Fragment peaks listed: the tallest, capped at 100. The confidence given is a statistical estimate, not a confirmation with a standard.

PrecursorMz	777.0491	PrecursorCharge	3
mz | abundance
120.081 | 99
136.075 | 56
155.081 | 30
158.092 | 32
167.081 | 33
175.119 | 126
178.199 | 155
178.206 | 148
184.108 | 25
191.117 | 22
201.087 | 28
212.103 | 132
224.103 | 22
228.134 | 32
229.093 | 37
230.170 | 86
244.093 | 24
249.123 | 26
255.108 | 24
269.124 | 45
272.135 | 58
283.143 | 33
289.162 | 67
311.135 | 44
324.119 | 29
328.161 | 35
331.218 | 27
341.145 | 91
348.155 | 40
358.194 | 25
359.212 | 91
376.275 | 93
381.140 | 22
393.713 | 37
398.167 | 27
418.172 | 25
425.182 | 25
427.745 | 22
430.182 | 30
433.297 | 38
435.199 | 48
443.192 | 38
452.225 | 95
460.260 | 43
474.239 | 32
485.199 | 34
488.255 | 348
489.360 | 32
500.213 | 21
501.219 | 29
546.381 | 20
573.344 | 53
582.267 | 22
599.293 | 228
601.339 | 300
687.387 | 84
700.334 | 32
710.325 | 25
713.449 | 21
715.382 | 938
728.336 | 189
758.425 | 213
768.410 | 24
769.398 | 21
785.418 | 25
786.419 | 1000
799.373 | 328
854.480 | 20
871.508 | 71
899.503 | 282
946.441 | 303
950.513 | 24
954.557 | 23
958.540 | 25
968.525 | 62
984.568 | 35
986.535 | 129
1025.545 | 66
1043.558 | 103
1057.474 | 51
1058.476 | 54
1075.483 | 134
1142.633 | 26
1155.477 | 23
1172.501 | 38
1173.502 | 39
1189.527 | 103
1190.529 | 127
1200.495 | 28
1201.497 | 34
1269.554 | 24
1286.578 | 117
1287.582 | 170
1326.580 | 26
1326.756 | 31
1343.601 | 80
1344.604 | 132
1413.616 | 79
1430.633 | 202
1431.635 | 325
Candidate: [TMT6plex]-EELNAISGPNEFAEFYNR
P(correct): 99%
Next best: none in contention
Elemental formula: C101[13C]4H154N25[15N]O34
Theoretical neutral mass: 2328.1225 Da
Precursor error: +1.3 ppm
Backbone bonds with an ion: 17 of 17
Stretches of unproven order: none
Matched peaks: imm(F) (120.081) | imm(Y) (136.075) | int GP (155.081) | y(1)-NH3 (158.092) | y(1) (175.119) | int PN-CO (184.108) | int AE (201.087) | int PN (212.103) | int LN (228.134) | intact tag (230.170) | int NE (244.093) | int GPN (269.124) | y(2)-NH3 (272.135) | y(2) (289.162) | a(1) (331.218) | int PNE (341.145) | int EFA (348.155) | b(1) (359.212) | int GPNE (398.167) | int FYN (425.182) | y(3)-NH3 (435.199) | y(3) (452.225) | a(2) (460.260) | b(2) (488.255) | a(3) (573.344) | y(4)-NH3 (582.267) | y(4) (599.293) | b(3) (601.339) | a(4) (687.387) | y(5)-H2O (710.325) | b(4) (715.382) | y(5) (728.336) | a(5) (758.425) | b(5)-H2O (768.410) | b(5)-NH3 (769.398) | b(5) (786.419) | y(6) (799.373) | a(6) (871.508) | b(6) (899.503) | y(7) (946.441) | a(7) (958.540) | b(7)-H2O (968.525) | b(7) (986.535) | b(8)-H2O (1025.545) | b(8) (1043.558) | y(8)-H2O (1057.474) | y(8)-H2O isotope (1058.476) | y(8) (1075.483) | y(9)-NH3 (1172.501) | y(9)-NH3 isotope (1173.502) | y(9) (1189.527) | y(9) isotope (1190.529) | y(10)-NH3 (1269.554) | y(10) (1286.578) | y(10) isotope (1287.582) | y(11)-NH3 (1326.580) | y(11) (1343.601) | y(12)-NH3 (1413.616) | y(12) (1430.633) | y(12) isotope (1431.635)

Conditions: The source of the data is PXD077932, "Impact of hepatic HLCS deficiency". This one is from Mus musculus. Conditions of this sample: run type: fraction series; material: liver; genotype: Hlcs floxed; time: 24 h fasted; tmt mix: eGFP-injected control and iCre-injected Hlcs liver knockout; fraction: 17. Proteins were subjected to digestion with trypsin. Note that the data were acquired on Orbitrap Fusion Lumos with HCD fragmentation.